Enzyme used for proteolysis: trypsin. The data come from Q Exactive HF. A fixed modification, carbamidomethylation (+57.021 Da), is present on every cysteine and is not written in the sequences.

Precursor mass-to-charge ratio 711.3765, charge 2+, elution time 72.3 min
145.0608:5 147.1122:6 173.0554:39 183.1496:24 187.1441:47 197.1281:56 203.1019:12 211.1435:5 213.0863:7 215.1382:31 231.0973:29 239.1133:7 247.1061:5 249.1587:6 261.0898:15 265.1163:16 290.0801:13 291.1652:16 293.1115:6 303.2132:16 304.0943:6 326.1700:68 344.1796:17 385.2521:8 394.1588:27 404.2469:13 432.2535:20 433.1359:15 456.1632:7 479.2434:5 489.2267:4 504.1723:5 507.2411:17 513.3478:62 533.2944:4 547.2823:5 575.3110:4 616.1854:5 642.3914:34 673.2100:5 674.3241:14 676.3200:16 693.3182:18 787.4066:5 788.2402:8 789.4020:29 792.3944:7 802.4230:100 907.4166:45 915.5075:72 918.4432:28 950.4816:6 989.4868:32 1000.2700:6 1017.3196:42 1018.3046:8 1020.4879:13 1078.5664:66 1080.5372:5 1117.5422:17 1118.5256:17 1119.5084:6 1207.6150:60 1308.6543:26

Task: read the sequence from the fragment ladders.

The 2+ precursor at m/z 711.3765 corresponds to a neutral mass of 1420.738 Da.

The y series is read from the C-terminus and starts from water plus a proton (19.018):
y1 147.1122: +128.0944 = K
y2 303.2132: +156.1010 = R
y4 513.3478: +210.1346 = a gap that could be L/I + P
y5 642.3914: +129.0436 = E
y6 802.4230: +160.0316 = C(+57.02)
y7 915.5075: +113.0845 = L/I
y8 1078.5664: +163.0589 = Y
y9 1207.6150: +129.0486 = E
y10 1308.6543: +101.0393 = T
Gap from the last y ion to MH+: 113.09 = L/I

b fragments, read from the N-terminus, starting with one proton (1.007):
b2 215.1382: +214.1309 = a gap that could be L/I + T
b3 344.1796: +129.0414 = E
b4 507.2411: +163.0615 = Y

From these steps alone: LTEYLCE{210.1346}RK. Each L may be isoleucine.

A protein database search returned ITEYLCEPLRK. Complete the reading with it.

- PL: calculated 210.137, observed 210.1346
Total: 1420.738 Da calculated, 1420.738 Da from the precursor.

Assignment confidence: 0.99
Annotation: 147.1122: y1 | 303.2132: y2 | 513.3478: y4 | 642.3914: y5 | 802.4230: y6 | 915.5075: y7 | 1078.5664: y8 | 1207.6150: y9 | 1308.6543: y10 | 215.1382: b2 | 344.1796: b3 | 507.2411: b4 | 197.1281: b2-H2O | 326.1700: b3-H2O | 489.2267: b4-H2O | 187.1441: a2 | 183.1496: PL-CO internal | 203.1019: TE-CO internal | 211.1435: PL internal | 213.0863: TE-H2O internal | 231.0973: TE internal | 265.1163: EY-CO internal | 290.0801: CE internal | 293.1115: EY internal | 394.1588: TEY internal